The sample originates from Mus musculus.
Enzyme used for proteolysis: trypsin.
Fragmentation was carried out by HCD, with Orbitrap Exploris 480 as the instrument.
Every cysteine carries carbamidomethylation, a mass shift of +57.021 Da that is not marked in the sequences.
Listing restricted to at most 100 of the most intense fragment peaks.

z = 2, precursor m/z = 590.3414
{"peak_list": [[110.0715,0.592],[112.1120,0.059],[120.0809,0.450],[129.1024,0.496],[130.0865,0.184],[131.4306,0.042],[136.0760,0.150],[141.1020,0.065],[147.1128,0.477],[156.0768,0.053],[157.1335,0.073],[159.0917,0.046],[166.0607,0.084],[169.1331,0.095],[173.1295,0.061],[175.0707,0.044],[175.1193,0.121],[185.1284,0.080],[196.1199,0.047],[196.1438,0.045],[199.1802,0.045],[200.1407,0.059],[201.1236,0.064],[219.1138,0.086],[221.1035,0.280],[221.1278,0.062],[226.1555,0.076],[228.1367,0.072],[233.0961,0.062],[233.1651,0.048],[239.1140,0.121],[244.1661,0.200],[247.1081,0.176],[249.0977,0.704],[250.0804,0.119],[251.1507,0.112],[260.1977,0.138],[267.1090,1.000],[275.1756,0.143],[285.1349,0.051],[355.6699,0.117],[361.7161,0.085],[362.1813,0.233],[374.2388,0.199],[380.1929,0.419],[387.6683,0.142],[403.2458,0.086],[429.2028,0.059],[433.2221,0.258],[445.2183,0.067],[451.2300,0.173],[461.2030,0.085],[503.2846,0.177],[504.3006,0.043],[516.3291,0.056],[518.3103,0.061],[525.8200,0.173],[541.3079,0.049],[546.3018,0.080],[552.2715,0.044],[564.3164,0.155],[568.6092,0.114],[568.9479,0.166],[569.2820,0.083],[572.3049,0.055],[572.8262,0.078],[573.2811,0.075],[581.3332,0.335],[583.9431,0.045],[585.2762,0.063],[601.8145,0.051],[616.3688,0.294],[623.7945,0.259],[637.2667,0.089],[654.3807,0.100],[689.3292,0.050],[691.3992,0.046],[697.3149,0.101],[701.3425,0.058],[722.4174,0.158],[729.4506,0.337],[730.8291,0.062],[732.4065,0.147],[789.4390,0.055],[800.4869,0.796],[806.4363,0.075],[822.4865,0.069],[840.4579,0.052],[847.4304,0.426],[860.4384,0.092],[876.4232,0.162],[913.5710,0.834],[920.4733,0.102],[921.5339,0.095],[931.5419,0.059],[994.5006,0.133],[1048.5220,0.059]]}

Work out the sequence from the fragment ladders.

The uncharged mass of the precursor at m/z 590.3414 (2+) is 1178.668 Da.

Reading the y ions from the C-terminus, with water plus a proton (19.018) as the start:
y1 147.1128: +128.0950 = K
y2 260.1977: +113.0849 = L/I
y3 374.2388: +114.0411 = N
y4 503.2846: +129.0458 = E
y5 616.3688: +113.0842 = L/I
y6 729.4506: +113.0818 = L/I
y7 800.4869: +71.0363 = A
y8 913.5710: +113.0841 = L/I
From the last y ion to the intact peptide (MH+): 266.10 = maybe E + H; order not shown

b series (read from the N-terminus; start 1.007, a proton):
b2 267.1090: +266.1017 = maybe E + H; order not shown
b3 380.1929: +113.0839 = L/I
b4 451.2300: +71.0371 = A
b5 564.3164: +113.0864 = L/I
b7 806.4363: +242.1199 = maybe E + L/I, or K + N, or N + Q; order not shown
b8 920.4733: +114.0370 = N
What remains between the final b ion and the whole peptide (MH+, less water)? 241.19 = maybe K + L/I; order not shown

Sequence with mass gaps: [266.1017]LALLENLK. L = Leu or Ile.

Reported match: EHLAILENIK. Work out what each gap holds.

EH accounts for the 266.1017 gap (calc. 266.102).
Calculated mass 1178.666 Da; observed 1178.668 Da.

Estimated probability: 99%
Peak annotations: b2 (267.1090), y8 (913.5710), y7 (800.4869), b2-H2O (249.0977), imm(H) (110.0715), y1-H2O (129.1024), y1 (147.1128), b3 (380.1929), y6 (729.4506), precursor-H2O^2 (581.3332), y5 (616.3688), b4-H2O (433.2221), b3-H2O (362.1813), y3 (374.2388), y1-NH3 (130.0865), y4 (503.2846), b4 (451.2300), y9^2 (525.8200), b5 (564.3164), y2 (260.1977), a2 (239.1140), internal-HL (251.1507), b8 (920.4733), b5-H2O (546.3018), internal-LA (185.1284), b7 (806.4363), internal-LA-CO (157.1335), internal-NI (228.1367), internal-NI-CO (200.1407)